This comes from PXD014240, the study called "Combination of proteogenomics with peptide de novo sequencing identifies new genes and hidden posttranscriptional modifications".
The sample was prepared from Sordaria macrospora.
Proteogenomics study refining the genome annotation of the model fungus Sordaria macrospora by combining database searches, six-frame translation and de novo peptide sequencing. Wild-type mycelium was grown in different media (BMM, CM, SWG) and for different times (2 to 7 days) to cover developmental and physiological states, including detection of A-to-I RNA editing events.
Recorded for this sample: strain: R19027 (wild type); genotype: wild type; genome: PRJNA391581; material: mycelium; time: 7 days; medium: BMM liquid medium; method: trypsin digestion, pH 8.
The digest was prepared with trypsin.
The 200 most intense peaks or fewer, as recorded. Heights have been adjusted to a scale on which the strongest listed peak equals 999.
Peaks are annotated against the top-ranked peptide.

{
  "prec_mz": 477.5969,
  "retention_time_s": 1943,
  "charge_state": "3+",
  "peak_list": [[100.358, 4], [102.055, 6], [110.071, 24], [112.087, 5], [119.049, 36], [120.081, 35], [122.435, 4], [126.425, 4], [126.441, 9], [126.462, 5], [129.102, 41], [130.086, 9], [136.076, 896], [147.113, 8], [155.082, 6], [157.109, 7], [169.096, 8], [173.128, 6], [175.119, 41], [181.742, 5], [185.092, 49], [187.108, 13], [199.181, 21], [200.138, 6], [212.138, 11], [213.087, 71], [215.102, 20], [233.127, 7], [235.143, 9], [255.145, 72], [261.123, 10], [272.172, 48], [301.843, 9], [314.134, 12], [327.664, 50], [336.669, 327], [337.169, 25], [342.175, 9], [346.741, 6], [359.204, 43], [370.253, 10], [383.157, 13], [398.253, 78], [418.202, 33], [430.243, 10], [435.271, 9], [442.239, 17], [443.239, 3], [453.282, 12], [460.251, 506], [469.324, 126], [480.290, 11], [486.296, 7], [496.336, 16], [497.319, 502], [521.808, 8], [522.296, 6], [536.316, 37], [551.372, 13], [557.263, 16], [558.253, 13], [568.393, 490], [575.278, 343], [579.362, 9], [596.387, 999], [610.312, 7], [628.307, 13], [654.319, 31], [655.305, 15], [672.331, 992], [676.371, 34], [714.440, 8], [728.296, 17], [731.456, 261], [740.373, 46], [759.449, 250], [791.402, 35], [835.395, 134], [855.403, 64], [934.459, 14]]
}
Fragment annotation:
  175.119 y_1
  272.172 y_2
  359.204 y_3
  460.251 y_4
  575.278 y_5
  672.331 y_6
  336.669 y_6^2
  835.395 y_7
  418.202 y_7^2
  934.459 y_8
  398.253 b_4
  497.319 b_5
  596.387 b_6
  759.449 b_7
  157.109 y_1-18
  255.145 y_2-17
  342.175 y_3-17
  442.239 y_4-18
  557.263 y_5-18
  558.253 y_5-17
  654.319 y_6-18
  655.305 y_6-17
  327.664 y_6-18^2
  480.290 b_5-17
  579.362 b_6-17
  370.253 a_4
  469.324 a_5
  568.393 a_6
  731.456 a_7
  185.092 int. SP
  213.087 int. PD
  233.127 int. YP-28
  261.123 int. YP
  314.134 int. PDT
  112.087 imm(R-17)
  136.076 imm(Y)
  337.169 y_6^2+i
  443.239 y_4-18+i
Peptide: RGLAVVYPDTSPR (near certain, 99%)
Modified residues: none
Elemental formula: C63H103N19O19
Calculated monoisotopic mass: 1429.7678 Da
Mass error: +0.8 ppm
Share of listed intensity explained: 91%
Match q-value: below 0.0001
Neutral mass: 1429.769 Da